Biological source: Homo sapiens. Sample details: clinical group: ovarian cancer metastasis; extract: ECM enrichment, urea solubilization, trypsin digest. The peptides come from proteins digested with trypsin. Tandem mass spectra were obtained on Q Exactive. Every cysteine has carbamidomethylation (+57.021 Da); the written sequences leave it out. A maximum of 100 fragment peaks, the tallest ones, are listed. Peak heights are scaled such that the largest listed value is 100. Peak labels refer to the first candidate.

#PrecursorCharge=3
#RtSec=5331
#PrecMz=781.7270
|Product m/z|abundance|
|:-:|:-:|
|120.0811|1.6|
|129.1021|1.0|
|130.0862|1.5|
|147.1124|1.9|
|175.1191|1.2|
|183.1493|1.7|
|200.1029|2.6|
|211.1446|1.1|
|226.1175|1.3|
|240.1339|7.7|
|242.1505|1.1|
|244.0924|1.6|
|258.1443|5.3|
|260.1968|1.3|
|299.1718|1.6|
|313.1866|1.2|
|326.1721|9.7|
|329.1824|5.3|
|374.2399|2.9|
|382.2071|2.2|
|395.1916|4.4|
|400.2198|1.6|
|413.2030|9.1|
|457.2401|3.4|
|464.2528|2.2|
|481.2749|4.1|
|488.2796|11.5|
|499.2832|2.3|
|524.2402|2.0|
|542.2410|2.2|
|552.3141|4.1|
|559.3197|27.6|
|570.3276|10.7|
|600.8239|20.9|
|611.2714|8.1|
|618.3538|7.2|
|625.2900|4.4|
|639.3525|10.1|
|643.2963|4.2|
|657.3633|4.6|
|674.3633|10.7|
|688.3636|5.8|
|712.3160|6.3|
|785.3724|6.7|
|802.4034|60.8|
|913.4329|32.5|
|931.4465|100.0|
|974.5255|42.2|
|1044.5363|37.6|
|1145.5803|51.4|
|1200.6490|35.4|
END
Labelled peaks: 129.10 = y_1-18 | 130.09 = y_1-17 | 147.11 = y_1 | 183.15 = internal-PL-28 | 200.10 = internal-AQ | 211.14 = internal-PL | 240.13 = b_3-18 | 242.15 = internal-QL | 244.09 = internal-EN | 258.14 = b_3 | 260.20 = y_2 | 299.17 = internal-VAQ | 313.19 = internal-AQL | 326.17 = internal-PLD | 329.18 = b_4 | 374.24 = y_3 | 400.22 = internal-AQLS | 413.20 = internal-SPLD | 457.24 = b_5 | 488.28 = y_4 | 552.31 = b_6-18 | 559.32 = y_5 | 570.33 = b_6 | 639.35 = b_7-18 | 643.30 = internal-PLDSET | 657.36 = b_7 | 688.36 = y_6 | 785.37 = y_7-17 | 802.40 = y_7 | 913.43 = y_8-18 | 931.45 = y_8 | 1044.54 = y_9 | 1145.58 = y_10
Candidates, best first: {"ASVAQLSPLDSETLENEANNIK": "99%"}
Mods: none
Elemental formula: C98H163N27O39
Cleavages seen: 15 of 21
Protein match: Laminin subunit gamma-1 (LAMC1, P11047)
Residues: 1269-1290
Species: Homo sapiens
Order taken from the database: A1-V3, P8-E12